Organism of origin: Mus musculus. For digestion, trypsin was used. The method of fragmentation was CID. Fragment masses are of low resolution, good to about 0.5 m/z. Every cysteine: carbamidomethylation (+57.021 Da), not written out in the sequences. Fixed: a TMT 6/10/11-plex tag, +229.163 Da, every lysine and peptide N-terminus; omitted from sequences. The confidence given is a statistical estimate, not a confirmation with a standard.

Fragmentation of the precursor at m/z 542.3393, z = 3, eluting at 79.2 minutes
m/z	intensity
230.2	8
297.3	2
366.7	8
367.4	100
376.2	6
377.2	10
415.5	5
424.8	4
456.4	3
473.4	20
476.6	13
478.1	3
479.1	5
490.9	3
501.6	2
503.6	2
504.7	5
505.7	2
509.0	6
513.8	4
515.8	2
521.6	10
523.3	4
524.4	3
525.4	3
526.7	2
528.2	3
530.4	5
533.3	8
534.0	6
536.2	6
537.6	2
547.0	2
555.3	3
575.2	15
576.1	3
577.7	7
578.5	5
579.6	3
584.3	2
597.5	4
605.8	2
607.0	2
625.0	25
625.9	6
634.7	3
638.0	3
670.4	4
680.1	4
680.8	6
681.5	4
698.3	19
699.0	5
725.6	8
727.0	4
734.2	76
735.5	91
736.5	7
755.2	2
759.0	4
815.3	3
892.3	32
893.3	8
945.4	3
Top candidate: FVGFPDKK
Confidence in the match: 99%
Formula: C70[13C]12H128N13[15N]3O17; Calculated mass: 1623.9957 Da; Explained intensity: 38%; Bonds covered: 6 of 7; From protein: Hyaluronan and proteoglycan link protein 1 (Hapln1, Q9QUP5); Taxon: Mus musculus; Measured neutral mass: 1623.996 Da; Residues whose order the peaks leave open: P5-D6
Peak annotations:
376.2 → y1+
367.4 → y2++
473.4 → y4++
575.2 → y6++
625.0 → y7++
377.2 → b1+
476.6 → b2+
533.3 → b3+
892.3 → b6+
893.3 → b6+ isotope